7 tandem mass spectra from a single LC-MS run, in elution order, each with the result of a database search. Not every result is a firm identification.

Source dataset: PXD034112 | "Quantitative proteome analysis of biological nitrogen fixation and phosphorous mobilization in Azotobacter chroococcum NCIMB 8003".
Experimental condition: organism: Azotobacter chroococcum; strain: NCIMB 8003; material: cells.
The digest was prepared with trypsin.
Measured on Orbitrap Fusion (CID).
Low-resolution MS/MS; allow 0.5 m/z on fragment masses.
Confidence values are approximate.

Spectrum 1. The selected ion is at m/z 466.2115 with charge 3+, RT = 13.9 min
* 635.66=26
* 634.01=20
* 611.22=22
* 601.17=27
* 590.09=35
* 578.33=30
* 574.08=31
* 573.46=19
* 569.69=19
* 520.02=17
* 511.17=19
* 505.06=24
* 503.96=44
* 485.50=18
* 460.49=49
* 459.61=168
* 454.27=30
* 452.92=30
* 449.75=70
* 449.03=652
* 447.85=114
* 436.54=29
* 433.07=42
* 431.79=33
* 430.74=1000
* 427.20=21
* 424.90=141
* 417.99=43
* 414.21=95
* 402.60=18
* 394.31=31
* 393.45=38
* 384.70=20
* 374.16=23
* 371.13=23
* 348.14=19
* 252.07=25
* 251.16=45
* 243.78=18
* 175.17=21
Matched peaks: none made
Suggested sequence: no peptide assigned
Precursor neutral mass: 1395.613 Da

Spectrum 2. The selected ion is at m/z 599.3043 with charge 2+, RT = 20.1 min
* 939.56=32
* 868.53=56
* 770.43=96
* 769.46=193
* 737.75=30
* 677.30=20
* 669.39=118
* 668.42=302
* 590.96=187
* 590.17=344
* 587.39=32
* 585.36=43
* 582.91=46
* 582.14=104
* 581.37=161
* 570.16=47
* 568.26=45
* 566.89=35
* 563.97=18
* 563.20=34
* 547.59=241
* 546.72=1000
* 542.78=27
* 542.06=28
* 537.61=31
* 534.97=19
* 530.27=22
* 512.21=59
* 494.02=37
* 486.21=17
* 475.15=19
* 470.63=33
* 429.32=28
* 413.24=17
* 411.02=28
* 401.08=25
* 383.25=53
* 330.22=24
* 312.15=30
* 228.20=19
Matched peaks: 413.24 is y3 | 668.42 is y6 | 769.46 is y7 | 868.53 is y8 | 939.56 is y9 | 330.22 is b3 | 429.32 is b4 | 530.27 is b5 | 312.15 is b3-H2O | 590.17 is precursor-H2O^2+ | 669.39 is y6 isotope | 770.43 is y7 isotope
Suggested sequence: EEAVTPSAHTR - 98%
Theoretical neutral mass: 1196.5786 Da | Bond coverage: 5 of 10 | Precursor neutral mass: 1196.594 Da

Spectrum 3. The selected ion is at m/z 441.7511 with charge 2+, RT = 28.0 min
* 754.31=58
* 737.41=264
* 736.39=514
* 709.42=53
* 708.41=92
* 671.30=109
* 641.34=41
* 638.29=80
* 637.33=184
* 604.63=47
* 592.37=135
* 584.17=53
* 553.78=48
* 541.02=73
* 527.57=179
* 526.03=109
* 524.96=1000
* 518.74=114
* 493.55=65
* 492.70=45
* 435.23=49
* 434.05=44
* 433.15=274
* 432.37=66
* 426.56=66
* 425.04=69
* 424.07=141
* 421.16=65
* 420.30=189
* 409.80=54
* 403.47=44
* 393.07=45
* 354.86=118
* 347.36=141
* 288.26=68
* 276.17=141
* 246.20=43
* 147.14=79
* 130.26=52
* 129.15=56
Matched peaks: 147.14 is y1 | 246.20 is y2 | 393.07 is y3 | 637.33 is b5 | 736.39 is b6 | 129.15 is y1-H2O | 276.17 is a2 | 708.41 is a6 | 638.29 is b5 isotope | 737.41 is b6 isotope
Suggested sequence: FREGFVK - 50%
Precursor neutral mass: 881.488 Da

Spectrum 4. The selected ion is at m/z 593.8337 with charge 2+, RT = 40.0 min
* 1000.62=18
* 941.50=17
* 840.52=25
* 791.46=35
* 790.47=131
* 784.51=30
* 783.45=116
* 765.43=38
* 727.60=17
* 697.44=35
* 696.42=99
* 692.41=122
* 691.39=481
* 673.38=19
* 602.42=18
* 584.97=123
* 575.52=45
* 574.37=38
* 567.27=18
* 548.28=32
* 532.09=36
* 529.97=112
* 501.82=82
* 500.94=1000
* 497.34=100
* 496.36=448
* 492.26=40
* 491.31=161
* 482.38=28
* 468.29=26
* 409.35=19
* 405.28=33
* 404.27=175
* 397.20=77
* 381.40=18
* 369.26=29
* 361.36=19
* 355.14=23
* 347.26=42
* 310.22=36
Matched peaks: none made
Suggested sequence: no reliable match
Precursor neutral mass: 1185.653 Da

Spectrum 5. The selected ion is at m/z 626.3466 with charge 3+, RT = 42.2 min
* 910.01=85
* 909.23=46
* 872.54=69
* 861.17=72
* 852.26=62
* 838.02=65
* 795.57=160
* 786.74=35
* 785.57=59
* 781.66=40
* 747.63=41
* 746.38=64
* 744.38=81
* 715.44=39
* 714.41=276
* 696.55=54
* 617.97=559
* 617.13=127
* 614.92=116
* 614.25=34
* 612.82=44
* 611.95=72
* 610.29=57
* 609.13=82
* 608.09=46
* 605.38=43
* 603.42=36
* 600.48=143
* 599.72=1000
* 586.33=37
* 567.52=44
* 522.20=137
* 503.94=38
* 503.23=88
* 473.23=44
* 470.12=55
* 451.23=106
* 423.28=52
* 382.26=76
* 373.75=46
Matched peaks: 473.23 is y4 | 586.33 is y5 | 744.38 is y7 | 872.54 is y8 | 861.17 is y15^2+ | 503.23 is b8^2+ | 567.52 is b9^2+ | 795.57 is b14^2+ | 746.38 is b6-NH3
Suggested sequence: RSSRFELEQGTLGQIR - 98%
Theoretical neutral mass: 1875.9915 Da | Bond coverage: 6 of 15 | Precursor neutral mass: 1876.018 Da

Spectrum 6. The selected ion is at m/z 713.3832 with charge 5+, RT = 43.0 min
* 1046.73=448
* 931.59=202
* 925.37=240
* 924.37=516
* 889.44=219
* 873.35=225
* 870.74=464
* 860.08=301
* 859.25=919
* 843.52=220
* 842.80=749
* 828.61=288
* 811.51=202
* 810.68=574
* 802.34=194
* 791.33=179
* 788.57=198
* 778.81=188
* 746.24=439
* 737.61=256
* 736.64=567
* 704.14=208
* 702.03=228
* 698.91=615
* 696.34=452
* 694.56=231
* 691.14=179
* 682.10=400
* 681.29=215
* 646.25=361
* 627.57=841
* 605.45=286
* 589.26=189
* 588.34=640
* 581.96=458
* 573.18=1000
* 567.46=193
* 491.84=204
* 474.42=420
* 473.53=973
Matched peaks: none made
Suggested sequence: unknown
Precursor neutral mass: 3561.880 Da

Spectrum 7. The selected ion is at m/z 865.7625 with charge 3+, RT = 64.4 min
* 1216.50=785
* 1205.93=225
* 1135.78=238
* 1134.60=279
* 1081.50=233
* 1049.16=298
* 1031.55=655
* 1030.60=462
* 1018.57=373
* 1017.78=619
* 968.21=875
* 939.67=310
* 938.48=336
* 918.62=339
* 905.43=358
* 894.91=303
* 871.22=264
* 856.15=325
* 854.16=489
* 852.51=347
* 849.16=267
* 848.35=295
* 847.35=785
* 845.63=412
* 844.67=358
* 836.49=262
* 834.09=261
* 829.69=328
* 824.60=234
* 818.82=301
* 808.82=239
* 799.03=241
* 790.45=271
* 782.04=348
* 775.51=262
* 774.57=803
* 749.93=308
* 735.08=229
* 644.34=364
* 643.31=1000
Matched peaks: none made
Suggested sequence: not identified
Precursor neutral mass: 2594.266 Da